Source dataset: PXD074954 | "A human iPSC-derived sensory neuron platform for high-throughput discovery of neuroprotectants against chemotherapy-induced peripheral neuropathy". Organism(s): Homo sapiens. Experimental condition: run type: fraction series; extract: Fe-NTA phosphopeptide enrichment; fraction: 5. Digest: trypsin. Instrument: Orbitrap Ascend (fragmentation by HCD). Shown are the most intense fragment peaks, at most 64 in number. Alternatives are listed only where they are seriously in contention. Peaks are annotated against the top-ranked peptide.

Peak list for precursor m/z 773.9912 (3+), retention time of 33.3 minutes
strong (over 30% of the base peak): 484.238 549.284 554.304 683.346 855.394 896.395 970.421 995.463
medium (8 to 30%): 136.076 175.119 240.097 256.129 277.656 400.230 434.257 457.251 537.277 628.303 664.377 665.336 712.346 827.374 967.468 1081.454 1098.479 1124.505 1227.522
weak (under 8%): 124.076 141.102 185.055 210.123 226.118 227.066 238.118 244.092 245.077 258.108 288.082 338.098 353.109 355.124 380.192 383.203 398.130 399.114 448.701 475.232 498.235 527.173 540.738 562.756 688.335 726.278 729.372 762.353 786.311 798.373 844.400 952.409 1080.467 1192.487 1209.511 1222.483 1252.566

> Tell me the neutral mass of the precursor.
Result 2318.952 Da; calc: (m/z − 1.00728) × 3.

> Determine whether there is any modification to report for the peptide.
Yes, this peptide has a TMTpro tag on the N-terminus and phosphorylation on S5.

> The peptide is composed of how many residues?
It contains 17 residues.

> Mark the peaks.
* 175.119 = y1 +R
* 400.230 = y3 +PQ
* 457.251 = y4 +G
* 554.304 = y5 +P
* 277.656 = y5^2
* 683.346 = y6 +E
* 798.373 = y7 +D
* 855.394 = y8 +G
* 970.421 = y9 +D
* 1098.479 = y10 +Q
* 1227.522 = y11 +E
* 434.257 = b1 +(tmtpro)-E
* 549.284 = b2 +D
* 712.346 = b3 +Y
* 827.374 = b4 +D
* 1222.483 = b7 +S(ph)VE
* 383.203 = y3-NH3
* 537.277 = y5-NH3
* 665.336 = y6-H2O
* 952.409 = y9-H2O
* 1080.467 = y10-H2O
* 1081.454 = y10-NH3
* 540.738 = y10-H2O^2
* 1209.511 = y11-H2O
* 896.395 = b5-H3PO4
* 995.463 = b6-H3PO4
* 1124.505 = b7-H3PO4
* 1252.566 = b8-H3PO4
* 226.118 = internal-PQ
* 227.066 = internal-DE-H2O
* 240.097 = internal-EQ-H2O
* 244.092 = internal-QD
* 245.077 = internal-DE
* 258.108 = internal-EQ
* 288.082 = internal-DGD
* 380.192 = internal-PGPQ
* 136.076 = imm Y

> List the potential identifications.
(tmtpro)-EDYDS(ph)VEQDGDEPGPQR (99%)

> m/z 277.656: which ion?
Peak at m/z 277.656, assigned y5^2: the last 5 residues (PGPQR), charge 2+.